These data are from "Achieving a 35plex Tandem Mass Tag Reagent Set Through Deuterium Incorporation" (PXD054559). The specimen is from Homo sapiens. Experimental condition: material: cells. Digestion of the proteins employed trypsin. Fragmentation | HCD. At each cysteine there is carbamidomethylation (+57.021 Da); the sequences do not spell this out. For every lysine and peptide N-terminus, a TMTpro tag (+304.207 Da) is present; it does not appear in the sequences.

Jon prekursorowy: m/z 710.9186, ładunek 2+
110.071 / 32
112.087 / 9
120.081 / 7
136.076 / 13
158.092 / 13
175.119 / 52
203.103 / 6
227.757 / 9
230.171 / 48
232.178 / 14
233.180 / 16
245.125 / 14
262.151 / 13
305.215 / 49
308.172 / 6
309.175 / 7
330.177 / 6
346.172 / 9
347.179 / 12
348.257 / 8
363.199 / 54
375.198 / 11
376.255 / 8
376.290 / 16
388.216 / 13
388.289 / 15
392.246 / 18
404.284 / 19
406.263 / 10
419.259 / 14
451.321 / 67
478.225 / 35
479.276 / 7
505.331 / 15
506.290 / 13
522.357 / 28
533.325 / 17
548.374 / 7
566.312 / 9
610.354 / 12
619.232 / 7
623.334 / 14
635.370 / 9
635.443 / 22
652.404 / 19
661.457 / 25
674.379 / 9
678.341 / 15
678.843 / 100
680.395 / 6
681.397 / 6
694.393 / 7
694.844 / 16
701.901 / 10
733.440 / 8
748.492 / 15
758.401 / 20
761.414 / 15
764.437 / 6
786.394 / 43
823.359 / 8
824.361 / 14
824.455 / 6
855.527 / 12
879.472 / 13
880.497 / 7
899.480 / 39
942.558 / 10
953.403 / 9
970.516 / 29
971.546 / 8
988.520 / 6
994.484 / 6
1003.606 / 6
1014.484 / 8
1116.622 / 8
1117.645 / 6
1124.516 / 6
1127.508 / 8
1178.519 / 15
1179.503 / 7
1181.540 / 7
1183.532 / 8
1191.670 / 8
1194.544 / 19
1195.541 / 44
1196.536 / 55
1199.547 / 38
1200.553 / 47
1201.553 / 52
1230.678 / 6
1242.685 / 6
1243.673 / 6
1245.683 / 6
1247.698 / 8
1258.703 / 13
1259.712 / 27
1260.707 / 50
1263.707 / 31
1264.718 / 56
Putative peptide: SSSGYLAK
Match confidence: 0.99
Modified residues: only the fixed ones; Molecular formula: C51[13C]14H107N11[15N]4O19; Monoisotopic mass: 1419.8219 Da; Mass error: +0.5 ppm; Intensity explained: 22%; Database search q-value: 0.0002; Source protein: Zinc finger FYVE domain-containing protein 9 (ZFYVE9, O95405); Protein positions: 1211-1218; Protein's organism: Homo sapiens; Order not fixed by the main ion series: none
Fragment ions:
451.321  y1
522.357  y2
635.443  y3
855.527  y5
942.558  y6
392.246  b1
479.276  b2
566.312  b3
623.334  b4
786.394  b5
899.480  b6
970.516  b7
505.331  y2-NH3
506.290  y7-H2O 2+
758.401  a5
136.076  imm Y
305.215  cleaved tag